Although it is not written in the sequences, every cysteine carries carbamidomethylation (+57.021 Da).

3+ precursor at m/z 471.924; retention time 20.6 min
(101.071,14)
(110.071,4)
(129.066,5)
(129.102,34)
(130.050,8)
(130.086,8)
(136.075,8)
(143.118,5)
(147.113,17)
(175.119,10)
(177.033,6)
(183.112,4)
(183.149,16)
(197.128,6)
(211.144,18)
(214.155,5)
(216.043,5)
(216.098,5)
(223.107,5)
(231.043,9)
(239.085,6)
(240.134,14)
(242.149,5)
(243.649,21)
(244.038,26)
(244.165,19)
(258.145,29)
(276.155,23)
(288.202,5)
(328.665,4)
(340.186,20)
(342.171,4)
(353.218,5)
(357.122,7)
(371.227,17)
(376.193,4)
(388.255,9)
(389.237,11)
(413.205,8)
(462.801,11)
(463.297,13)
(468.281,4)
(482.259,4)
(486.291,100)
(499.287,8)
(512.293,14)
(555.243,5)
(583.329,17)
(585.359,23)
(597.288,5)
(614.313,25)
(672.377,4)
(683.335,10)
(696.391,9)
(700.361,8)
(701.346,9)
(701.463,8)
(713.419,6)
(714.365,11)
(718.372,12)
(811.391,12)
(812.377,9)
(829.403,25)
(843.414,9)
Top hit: KEIQDSQVPLEK
Assignment confidence: 99%
Chemical formula: C61H104N16O22
Theoretical neutral mass: 1412.7511 Da
Matched intensity: 66%
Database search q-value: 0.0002
Neutral mass: 1412.750 Da
Peaks accounted for:
(101.071,14) Q immonium
(110.071,4) unknown
(129.066,5) unknown
(129.102,34) y1-18
(130.050,8) unknown
(130.086,8) y1-17
(136.075,8) unknown
(143.118,5) unknown
(147.113,17) y1
(175.119,10) unknown
(177.033,6) unknown
(183.112,4) unknown
(183.149,16) int PL-28
(197.128,6) int VP
(211.144,18) int PL
(214.155,5) int IQ-28
(216.043,5) unknown
(216.098,5) int SQ
(223.107,5) unknown
(231.043,9) unknown
(239.085,6) unknown
(240.134,14) b2-18
(242.149,5) int IQ
(243.649,21) y4^2
(244.038,26) unknown
(244.165,19) unknown
(258.145,29) b2
(276.155,23) y2
(288.202,5) unknown
(328.665,4) unknown
(340.186,20) int PLE
(342.171,4) b6-18^2
(353.218,5) b3-18
(357.122,7) unknown
(371.227,17) b3
(376.193,4) unknown
(388.255,9) unknown
(389.237,11) y3
(413.205,8) unknown
(462.801,11) unknown
(463.297,13) unknown
(468.281,4) y4-18
(482.259,4) b4-17
(486.291,100) y4
(499.287,8) b4
(512.293,14) unknown
(555.243,5) unknown
(583.329,17) unknown
(585.359,23) y5
(597.288,5) b5-17
(614.313,25) b5
(672.377,4) unknown
(683.335,10) b6-18
(696.391,9) y6-17
(700.361,8) unknown
(701.346,9) b6
(701.463,8) unknown
(713.419,6) y6
(714.365,11) unknown
(718.372,12) unknown
(811.391,12) b7-18
(812.377,9) b7-17
(829.403,25) b7
(843.414,9) unknown

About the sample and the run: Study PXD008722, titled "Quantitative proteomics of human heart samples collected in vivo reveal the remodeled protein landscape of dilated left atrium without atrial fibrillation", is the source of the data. This sample is of Homo sapiens origin. Sample details: material: right atrium biopsy; clinical group: mitral valve regurgitation; fraction: 11. Digestion protease: trypsin. Mass spectrometer: Q Exactive. Fragmentation method: HCD.